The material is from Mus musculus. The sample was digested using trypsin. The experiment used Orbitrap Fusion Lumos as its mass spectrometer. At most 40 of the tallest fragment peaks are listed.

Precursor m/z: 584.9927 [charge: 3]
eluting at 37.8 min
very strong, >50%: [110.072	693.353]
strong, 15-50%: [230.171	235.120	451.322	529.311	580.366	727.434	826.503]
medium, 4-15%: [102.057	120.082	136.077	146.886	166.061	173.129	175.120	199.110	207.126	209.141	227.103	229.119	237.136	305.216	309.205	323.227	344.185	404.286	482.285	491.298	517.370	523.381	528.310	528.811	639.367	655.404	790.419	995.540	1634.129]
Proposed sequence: (tmtpro)-WSDPHVFEK(tmtpro) (very strong)
Formula: C70[13C]14H123N15[15N]4O21 | Theoretical neutral mass: 1751.9492 Da | Precursor error: +4.0 ppm | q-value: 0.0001 | Neutral mass: 1751.956 Da
Interpreted peaks: imm H at 110.072, b3 at 693.353, PH internal at 235.120, y1 at 451.322, y3 at 727.434, y2 at 580.366, y4 at 826.503, PH-CO internal at 207.126, intact tag at 305.216, imm F at 120.082, HV-CO internal at 209.141, b1 at 491.298, y5^2+ at 482.285, HV internal at 237.136, imm E at 102.057